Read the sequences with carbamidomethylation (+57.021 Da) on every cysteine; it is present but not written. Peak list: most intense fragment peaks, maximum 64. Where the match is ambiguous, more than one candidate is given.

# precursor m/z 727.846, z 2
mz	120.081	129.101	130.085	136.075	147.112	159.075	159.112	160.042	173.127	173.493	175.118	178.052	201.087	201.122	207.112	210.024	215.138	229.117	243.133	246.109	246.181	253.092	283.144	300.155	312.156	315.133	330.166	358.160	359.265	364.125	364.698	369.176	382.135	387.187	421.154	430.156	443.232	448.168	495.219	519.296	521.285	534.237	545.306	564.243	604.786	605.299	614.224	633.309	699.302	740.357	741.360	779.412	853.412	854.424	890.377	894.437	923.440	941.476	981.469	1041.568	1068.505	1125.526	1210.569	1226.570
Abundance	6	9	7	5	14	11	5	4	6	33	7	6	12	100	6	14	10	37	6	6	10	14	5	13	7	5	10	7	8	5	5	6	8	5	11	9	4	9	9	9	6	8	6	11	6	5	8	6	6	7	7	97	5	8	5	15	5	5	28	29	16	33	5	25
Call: DITGSSDPYCIVK
P(correct): 0.99
Modifications: only the fixed ones | Molecular formula: C62H99N15O23S | Monoisotopic mass: 1453.6759 Da | Bonds covered: 10 of 12 | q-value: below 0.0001 | Taxon: Mus musculus | Measured neutral mass: 1453.677 Da
Explained peaks:
a2: 201.122
y6: 779.412
b2: 229.117
y10: 1125.526
y8: 981.469
y11: 1226.570
y9: 1068.505
y7: 894.437
y1: 147.112
internal TG: 159.075
internal PYC: 421.154
b3: 330.166
y2: 246.181
internal IT: 215.138
y4: 519.296
y1-H2O: 129.101
internal PYCI: 534.237
y3: 359.265
y1-NH3: 130.085
b3-H2O: 312.156
internal TGS: 246.109
b4-H2O: 369.176
y11-H2O²⁺: 604.786
internal PYCIV: 633.309
b4: 387.187
imm(Y): 136.075

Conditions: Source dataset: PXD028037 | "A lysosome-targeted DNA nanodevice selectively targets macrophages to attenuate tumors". Material from Mus musculus was analysed. The enzyme used for digestion was trypsin. Run on Orbitrap Fusion Lumos, fragmented with HCD.